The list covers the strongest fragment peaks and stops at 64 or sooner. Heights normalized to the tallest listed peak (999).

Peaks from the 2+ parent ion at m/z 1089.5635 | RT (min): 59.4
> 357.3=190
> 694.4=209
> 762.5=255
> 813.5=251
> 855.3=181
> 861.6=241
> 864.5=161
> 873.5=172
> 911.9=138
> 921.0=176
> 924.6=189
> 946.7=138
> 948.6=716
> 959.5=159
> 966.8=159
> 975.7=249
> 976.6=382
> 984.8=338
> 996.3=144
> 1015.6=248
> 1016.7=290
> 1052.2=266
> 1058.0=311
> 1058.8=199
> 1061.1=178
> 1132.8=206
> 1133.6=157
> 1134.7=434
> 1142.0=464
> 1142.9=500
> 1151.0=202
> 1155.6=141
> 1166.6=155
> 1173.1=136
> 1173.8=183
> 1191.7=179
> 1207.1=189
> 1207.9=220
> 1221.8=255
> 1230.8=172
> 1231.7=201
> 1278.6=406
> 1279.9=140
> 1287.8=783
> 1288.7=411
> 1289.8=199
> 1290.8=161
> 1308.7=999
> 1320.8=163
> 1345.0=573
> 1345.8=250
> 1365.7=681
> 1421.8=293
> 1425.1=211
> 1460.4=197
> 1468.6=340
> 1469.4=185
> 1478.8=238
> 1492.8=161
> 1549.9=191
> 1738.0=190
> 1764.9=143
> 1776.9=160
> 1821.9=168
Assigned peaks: 357.3 -> y3+, 762.5 -> y6+, 861.6 -> y7+, 924.6 -> y17-H2O++, 948.6 -> y8+, 1134.7 -> y9+, 1221.8 -> y10+, 1230.8 -> b12+, 1308.7 -> y11+, 1421.8 -> y12+, 1492.8 -> y13+, 1738.0 -> y16+, 1821.9 -> b17+
Peptide: [Carbamidomethyl]-AIAQSGTAISSWSVNYQPLK [40%] or anything else [60%]
Neutral mass: 2177.112 Da

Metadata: The study covers Mus musculus and Rattus norvegicus. Experimental condition: material: brain membrane fraction; treatment: affinity purification with anti-GBRA1; method: Orbitrap Elite, CID top10. Digestion enzyme: trypsin. MS2 resolution: low (0.5 m/z tolerance).